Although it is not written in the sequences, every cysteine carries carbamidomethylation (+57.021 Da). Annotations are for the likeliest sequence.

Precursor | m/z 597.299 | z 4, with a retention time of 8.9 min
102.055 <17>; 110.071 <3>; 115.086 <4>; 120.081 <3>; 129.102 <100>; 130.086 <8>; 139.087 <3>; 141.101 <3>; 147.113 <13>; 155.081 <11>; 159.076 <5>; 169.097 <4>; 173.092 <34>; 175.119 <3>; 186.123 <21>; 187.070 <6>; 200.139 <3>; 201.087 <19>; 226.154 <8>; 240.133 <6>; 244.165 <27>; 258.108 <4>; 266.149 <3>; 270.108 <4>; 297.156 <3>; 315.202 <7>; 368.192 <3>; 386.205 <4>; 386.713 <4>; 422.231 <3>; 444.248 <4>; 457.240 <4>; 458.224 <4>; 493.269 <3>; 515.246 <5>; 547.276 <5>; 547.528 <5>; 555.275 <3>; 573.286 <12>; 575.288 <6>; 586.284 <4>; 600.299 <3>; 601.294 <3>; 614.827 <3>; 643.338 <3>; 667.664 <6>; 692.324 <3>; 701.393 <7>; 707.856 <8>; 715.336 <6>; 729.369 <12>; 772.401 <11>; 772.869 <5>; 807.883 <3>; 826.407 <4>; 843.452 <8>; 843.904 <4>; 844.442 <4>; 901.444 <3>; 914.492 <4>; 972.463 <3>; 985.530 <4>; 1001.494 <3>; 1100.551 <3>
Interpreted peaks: y1 +K at 147.11, y2 +P at 244.17, y3 +A at 315.20, y4 +E at 444.25, y5 +E at 573.29, y7(2+) +AK at 386.71, y8 +A at 843.45, y8(2+) at 422.23, y9 +A at 914.49, y10 +A at 985.53, y10(2+) at 493.27, y11 +D at 1100.55, y12(2+) +K at 614.83, y14(2+) +GE at 707.86, y19(3+) at 667.66, y21(3+) +GK at 729.37, y21(4+) at 547.28, b2 +AE at 201.09, b3 +G at 258.11, b4 +K at 386.21, b5 +A at 457.24, b6 +E at 586.28, b9 +EKE at 972.46, b10(2+) +G at 515.25, b16(2+) at 807.88, y1-18 at 129.10, y1-17 at 130.09, y2-18 at 226.15, y5-18 at 555.28, b4-18 at 368.19, b13-18(2+) at 692.32, a2 at 173.09, int. AP-28 at 141.10, int. EG-28 at 159.08, int. AP at 169.10, int. GK at 186.12, int. EG at 187.07, int. KA at 200.14, int. KAEE at 458.22, imm E at 102.06, y21(4+) M+1 at 547.53
Top candidate: AEGKAEEKEGEKDAAAAKEEAPK
Assignment confidence: very strong, 99%
Elemental formula: C99H164N28O40
Matched intensity: 79%
Cleavages seen: 18 of 22
Organism: Homo sapiens
Order not fixed by the main ion series: A1-E2, E7-E9, A17-K18

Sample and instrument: The origin of the sample is Homo sapiens. Post-mortem brain tissue from a person with dementia was separated by ultracentrifugation into soluble and aggregated (amyloidal plaque) protein fractions to profile their proteomes and protein deamidation. Tryptic peptides of each preparation were fractionated by ERLIC and each fraction analysed by LC-MS/MS. Recorded for this sample: run type: fraction series; material: post-mortem brain tissue; clinical group: dementia; fraction: ERLIC fraction 12. Precursors were fragmented using HCD.